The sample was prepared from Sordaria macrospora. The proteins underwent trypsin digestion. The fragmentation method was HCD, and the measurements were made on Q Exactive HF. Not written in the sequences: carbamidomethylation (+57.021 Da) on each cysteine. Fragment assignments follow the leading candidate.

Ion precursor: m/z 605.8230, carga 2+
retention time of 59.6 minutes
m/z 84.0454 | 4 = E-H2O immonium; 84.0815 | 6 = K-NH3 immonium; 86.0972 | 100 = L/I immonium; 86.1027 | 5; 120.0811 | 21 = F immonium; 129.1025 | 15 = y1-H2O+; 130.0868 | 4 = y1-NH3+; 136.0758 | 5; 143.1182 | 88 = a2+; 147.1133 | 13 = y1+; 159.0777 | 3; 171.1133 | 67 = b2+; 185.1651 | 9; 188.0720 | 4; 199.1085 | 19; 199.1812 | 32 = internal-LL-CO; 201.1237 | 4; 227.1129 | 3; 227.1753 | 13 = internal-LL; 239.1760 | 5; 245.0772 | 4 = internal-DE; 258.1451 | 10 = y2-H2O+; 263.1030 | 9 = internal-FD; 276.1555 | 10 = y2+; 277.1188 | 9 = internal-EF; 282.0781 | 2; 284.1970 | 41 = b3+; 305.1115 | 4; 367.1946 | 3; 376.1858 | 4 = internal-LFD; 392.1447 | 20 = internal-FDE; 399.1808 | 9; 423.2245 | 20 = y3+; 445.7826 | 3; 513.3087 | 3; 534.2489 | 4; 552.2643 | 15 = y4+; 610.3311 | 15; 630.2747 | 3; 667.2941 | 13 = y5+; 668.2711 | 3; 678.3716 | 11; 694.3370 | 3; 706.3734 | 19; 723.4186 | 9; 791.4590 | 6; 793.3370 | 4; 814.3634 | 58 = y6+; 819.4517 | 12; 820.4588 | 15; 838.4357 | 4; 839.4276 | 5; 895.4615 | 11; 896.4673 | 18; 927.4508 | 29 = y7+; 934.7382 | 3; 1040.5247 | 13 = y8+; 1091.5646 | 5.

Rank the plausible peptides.
AVLLFDEFEK
Estimated confidence: 99%

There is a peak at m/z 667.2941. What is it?
The annotation at m/z 667.2941 is y5+, which stands for the last 5 residues (DEFEK), charge 1+.